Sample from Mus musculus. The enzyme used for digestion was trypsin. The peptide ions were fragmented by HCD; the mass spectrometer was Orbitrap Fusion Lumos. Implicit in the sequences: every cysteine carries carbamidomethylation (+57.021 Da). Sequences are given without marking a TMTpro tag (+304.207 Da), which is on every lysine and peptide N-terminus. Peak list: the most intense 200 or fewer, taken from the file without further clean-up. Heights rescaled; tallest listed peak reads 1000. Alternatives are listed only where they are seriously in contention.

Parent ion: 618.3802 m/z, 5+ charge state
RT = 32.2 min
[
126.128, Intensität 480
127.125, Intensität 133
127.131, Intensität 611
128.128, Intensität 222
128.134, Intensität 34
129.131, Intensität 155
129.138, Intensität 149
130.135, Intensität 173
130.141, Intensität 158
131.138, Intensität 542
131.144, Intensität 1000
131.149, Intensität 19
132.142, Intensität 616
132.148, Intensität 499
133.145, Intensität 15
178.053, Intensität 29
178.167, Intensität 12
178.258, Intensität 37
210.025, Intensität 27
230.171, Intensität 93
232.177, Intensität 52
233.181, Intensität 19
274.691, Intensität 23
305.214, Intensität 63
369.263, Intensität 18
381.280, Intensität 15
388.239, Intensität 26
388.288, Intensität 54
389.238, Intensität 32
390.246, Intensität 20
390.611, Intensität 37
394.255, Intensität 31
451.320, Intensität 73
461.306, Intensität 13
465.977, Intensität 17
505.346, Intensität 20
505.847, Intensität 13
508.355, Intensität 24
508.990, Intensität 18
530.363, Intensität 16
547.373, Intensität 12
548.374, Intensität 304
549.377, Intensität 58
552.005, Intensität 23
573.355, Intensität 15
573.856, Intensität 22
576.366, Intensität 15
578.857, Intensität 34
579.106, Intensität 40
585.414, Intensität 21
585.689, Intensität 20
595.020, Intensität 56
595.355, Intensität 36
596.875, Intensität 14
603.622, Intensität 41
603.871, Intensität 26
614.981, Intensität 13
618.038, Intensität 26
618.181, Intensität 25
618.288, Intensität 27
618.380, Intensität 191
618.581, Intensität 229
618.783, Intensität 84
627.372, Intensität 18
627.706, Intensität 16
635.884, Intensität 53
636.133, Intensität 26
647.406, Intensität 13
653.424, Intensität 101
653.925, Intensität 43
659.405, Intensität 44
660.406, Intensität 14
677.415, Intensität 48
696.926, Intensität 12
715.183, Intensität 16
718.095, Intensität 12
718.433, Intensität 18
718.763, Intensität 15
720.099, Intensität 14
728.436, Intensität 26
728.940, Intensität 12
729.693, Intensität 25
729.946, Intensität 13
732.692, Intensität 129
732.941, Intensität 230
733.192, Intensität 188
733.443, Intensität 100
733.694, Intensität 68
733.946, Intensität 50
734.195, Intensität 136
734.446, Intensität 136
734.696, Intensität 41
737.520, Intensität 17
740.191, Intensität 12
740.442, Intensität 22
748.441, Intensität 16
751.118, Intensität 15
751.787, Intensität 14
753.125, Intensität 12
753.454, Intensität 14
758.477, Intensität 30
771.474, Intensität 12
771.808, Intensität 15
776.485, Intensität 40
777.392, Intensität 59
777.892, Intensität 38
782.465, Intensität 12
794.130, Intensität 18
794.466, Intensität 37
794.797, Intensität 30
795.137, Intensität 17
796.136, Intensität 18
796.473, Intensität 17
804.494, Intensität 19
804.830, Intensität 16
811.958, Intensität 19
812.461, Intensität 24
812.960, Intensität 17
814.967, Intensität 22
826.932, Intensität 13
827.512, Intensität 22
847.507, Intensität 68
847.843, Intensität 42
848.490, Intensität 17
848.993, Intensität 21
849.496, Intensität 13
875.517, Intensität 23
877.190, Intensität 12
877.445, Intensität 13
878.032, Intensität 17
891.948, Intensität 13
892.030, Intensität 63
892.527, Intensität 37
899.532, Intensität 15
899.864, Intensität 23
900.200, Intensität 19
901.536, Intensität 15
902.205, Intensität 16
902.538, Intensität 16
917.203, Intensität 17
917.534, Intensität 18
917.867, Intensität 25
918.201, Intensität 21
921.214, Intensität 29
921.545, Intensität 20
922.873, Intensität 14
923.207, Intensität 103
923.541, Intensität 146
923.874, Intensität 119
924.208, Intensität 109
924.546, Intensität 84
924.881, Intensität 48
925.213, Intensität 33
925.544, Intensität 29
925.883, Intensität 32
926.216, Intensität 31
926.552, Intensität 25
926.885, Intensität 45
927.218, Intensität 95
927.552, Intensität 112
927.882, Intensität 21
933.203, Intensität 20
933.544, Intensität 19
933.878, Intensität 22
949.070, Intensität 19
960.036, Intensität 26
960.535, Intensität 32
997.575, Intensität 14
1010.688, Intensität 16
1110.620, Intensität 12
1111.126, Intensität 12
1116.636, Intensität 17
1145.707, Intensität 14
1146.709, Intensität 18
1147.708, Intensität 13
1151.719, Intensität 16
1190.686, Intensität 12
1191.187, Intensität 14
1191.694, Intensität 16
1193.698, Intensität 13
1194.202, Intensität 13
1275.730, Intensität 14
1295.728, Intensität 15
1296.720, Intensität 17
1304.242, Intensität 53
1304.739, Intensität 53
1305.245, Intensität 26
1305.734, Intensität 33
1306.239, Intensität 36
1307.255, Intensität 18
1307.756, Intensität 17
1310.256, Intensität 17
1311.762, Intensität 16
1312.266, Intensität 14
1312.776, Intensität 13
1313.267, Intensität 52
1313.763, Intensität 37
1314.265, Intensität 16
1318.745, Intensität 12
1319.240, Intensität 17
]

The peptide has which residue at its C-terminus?
Lysine [K].

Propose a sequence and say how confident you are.
KKPEEEEPKVEPK (0.99)

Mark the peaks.
131.14 reporter ion
132.14 reporter ion
127.13 reporter ion
131.14 reporter ion
132.15 reporter ion
126.13 reporter ion
548.37 y2
618.58 parent^5 isotope
128.13 reporter ion
618.38 parent^5
130.14 reporter ion
130.14 reporter ion
129.13 reporter ion
129.14 reporter ion
127.13 reporter ion
653.42 y6++
618.78 parent^5 2nd isotope
451.32 y1
847.51 b11+++
305.21 tag ion
892.03 b7++
549.38 y2 isotope
595.02 b7+++
677.42 y3
659.41 y3-H2O
653.93 y6++ isotope
847.84 b11+++ isotope
776.49 y4
390.61 b2+++
892.53 b7++ isotope
595.36 b7+++ isotope
128.13 reporter ion
960.54 y11++ isotope
758.48 y4-H2O
960.04 y11++
552.01 b6+++
274.69 y2++
827.51 b6++
585.41 b2++
804.49 b10+++
131.15 reporter ion
627.37 b8+++
508.99 b5+++
369.26 b1++
737.52 b1
465.98 b4+++
627.71 b8+++ isotope
804.83 b10+++ isotope
530.36 y2-H2O
771.81 b9+++ isotope
133.15 reporter ion
660.41 y3-H2O isotope
614.98 parent-NH3^5
782.47 y8++
771.47 b9+++

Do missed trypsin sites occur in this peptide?
2, on the C-terminal side of K1 and K9.

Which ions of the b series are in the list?
b1, b2, b4, b5, b6, b7, b8, b9, b10 and b11.